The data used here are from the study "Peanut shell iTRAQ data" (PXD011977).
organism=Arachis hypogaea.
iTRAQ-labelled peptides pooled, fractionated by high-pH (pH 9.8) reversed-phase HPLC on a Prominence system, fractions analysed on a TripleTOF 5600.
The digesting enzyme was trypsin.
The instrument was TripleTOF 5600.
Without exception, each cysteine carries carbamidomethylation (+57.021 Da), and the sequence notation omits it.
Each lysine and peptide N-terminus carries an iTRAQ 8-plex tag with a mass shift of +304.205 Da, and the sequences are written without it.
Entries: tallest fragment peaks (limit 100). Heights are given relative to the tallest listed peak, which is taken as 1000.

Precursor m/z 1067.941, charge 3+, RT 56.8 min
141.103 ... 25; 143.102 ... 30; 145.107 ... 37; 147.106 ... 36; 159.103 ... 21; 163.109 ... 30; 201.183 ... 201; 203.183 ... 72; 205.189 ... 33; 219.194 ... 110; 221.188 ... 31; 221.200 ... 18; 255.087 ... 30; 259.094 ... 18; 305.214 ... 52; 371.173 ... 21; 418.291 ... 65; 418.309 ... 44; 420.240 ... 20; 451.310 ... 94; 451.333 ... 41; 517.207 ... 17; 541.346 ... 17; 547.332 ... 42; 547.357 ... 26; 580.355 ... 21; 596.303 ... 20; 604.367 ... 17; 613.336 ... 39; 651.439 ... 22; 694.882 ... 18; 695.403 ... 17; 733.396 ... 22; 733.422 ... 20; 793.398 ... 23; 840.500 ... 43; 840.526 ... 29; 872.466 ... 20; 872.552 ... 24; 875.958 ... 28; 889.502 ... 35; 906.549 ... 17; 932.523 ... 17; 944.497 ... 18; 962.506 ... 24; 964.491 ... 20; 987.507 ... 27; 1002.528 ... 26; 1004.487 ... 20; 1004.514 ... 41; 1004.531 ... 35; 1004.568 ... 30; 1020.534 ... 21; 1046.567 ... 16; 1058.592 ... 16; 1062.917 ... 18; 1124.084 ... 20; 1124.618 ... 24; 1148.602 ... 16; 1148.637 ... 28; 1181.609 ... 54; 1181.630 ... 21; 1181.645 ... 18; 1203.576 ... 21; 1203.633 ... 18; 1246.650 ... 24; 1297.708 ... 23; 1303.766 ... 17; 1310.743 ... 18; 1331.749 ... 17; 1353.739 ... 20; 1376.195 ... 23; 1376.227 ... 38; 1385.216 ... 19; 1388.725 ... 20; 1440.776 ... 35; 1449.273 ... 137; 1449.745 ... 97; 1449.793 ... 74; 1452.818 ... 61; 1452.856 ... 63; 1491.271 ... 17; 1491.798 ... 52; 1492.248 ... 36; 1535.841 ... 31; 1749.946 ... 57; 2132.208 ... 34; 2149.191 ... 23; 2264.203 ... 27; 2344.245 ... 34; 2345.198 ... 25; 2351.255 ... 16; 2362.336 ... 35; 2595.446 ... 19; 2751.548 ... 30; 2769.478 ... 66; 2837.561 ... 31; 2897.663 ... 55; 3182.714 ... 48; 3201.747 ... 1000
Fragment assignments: 3201.747 (precursor) | 451.310 (y1) | 418.291 (b1) | 1452.818 (y9) | 1749.946 (b13) | 305.214 (cleaved tag) | 840.500 (y4) | 547.332 (b2) | 1376.227 (b21 2+) | 1004.531 (b6) | 889.502 (b5) | 2132.208 (b16) | 2344.245 (b18-H2O) | 1535.841 (b11) | 1148.637 (y17-NH3 2+) | 987.507 (b6-NH3) | 2345.198 (b18-NH3) | 1246.650 (b19-NH3 2+) | 733.396 (b4) | 1181.630 (b18 2+) | 580.355 (y2) | 872.466 (b5-NH3) | 694.882 (b10 2+) | 604.367 (b3) | 1331.749 (b9)
Candidate sequences:
1) LEGERDITLGFVDLLRDDFIEK [99%]
Mods: only the fixed ones
Elemental formula: C130[13C]14H233N35[15N]2O44
Explained intensity: 42%
Bonds covered: 14 of 21